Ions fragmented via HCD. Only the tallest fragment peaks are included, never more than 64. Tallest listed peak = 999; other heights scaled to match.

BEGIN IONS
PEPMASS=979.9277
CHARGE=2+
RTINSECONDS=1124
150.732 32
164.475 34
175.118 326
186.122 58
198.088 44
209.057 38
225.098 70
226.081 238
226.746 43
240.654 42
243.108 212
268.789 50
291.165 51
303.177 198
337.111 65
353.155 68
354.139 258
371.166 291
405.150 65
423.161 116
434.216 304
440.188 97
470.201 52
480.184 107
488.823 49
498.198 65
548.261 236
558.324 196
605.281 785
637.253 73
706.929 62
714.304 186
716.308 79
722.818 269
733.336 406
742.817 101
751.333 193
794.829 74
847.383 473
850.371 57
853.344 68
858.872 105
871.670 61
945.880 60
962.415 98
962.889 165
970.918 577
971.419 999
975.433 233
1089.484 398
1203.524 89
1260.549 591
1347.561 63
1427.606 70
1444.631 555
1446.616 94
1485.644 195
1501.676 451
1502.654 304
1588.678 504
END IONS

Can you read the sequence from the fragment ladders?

The precursor has m/z 979.9277 and charge 2+, which gives a neutral mass of 1957.841 Da.

In the y series, reading runs from the C-terminus and begins at water plus a proton (19.018):
y1 175.118: +156.100 = R
y2 303.177: +128.059 = Q
y3 434.216: +131.039 = M
y4 548.261: +114.045 = N
y5 605.281: +57.020 = G
y6 733.336: +128.055 = Q
y7 847.383: +114.047 = N
y8 975.433: +128.050 = Q
y9 1089.484: +114.051 = N
y10 1203.524: +114.040 = N
y11 1260.549: +57.025 = G
y13 1444.631: +184.082 = a gap (could be P + S, in either order)
y15 1588.678: +144.047 = a gap (could be G + S, in either order)
Gap from the last y ion to MH+: 370.17 = an unread stretch

b ions read from the N-terminal end; the starting point is a proton (1.007):
b2 243.108: +242.101 = a gap (could be N + Q, in either order)
b3 371.166: +128.058 = Q

Combined: (242.101 Da)Q(144.047 Da)(184.082 Da)GNNQNQGNMQR. These steps give only the mass of each gap.

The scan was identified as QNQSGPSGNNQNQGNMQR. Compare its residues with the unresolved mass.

The gap of 242.101 is QN, calculated 242.102.
The gap of 144.047 is SG, calculated 144.053.
The gap of 184.082 is PS, calculated 184.085.
Its calculated mass is 1957.841 Da, and the precursor gives 1957.841.

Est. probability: 0.99
Peak labels:
* 175.118 = y1
* 225.098 = b2-H2O
* 226.081 = b2-NH3
* 243.108 = b2
* 303.177 = y2
* 353.155 = b3-H2O
* 354.139 = b3-NH3
* 371.166 = b3
* 434.216 = y3
* 440.188 = b4-H2O
* 470.201 = internal PSGNN
* 498.198 = b5-NH3
* 548.261 = y4
* 605.281 = y5
* 714.304 = y13-NH3++
* 716.308 = y6-NH3
* 722.818 = y13++
* 733.336 = y6
* 742.817 = y14-NH3++
* 751.333 = y14++
* 847.383 = y7
* 850.371 = y16-NH3++
* 853.344 = b9-NH3
* 858.872 = y16++
* 970.918 = parent-H2O++
* 971.419 = parent-NH3++
* 975.433 = y8
* 1089.484 = y9
* 1203.524 = y10
* 1260.549 = y11
* 1347.561 = y12
* 1427.606 = y13-NH3
* 1444.631 = y13
* 1588.678 = y15